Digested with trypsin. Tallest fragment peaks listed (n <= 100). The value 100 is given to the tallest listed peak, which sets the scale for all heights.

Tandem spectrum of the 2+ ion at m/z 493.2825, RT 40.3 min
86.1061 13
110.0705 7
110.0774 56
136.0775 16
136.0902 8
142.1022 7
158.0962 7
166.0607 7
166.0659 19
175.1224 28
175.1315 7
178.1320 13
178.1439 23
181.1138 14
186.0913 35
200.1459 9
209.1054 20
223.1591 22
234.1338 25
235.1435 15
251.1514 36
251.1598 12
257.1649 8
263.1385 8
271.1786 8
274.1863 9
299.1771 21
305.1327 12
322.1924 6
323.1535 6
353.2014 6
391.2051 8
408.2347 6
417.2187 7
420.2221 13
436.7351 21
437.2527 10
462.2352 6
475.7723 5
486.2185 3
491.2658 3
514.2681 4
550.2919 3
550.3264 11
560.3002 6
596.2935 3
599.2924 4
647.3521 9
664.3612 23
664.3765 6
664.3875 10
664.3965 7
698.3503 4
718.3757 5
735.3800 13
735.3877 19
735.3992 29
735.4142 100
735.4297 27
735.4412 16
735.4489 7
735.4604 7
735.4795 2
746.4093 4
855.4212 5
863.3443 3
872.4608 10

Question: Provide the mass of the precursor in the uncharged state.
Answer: By the relation M = (m/z − 1.00728) × 2, M is 984.550 Da.

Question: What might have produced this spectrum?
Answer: LHANIYVR - very strong, 99%

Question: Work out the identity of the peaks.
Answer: y6 735.41, b2 251.15, y1 175.12, a2 223.16, y7(2+) 436.74, immonium Y 136.08, y3-17 420.22, y4 550.33, y7 872.46, y3 437.25, y2 274.19, y5-17 647.35, y2-17 257.16, immonium H 110.07, y5 664.38, b3 322.19, internal-ANIY 462.24, y6-17 718.38

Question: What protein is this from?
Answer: Acetone carboxylase subunit gamma (DB721_02825, A0A2T6SBR8, Helicobacter pylori), residues 91 to 98 (other genes whose proteins hold it: 24).

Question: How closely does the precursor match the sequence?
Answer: The mass error is -0.1 ppm, as the calculated m/z is 493.2825.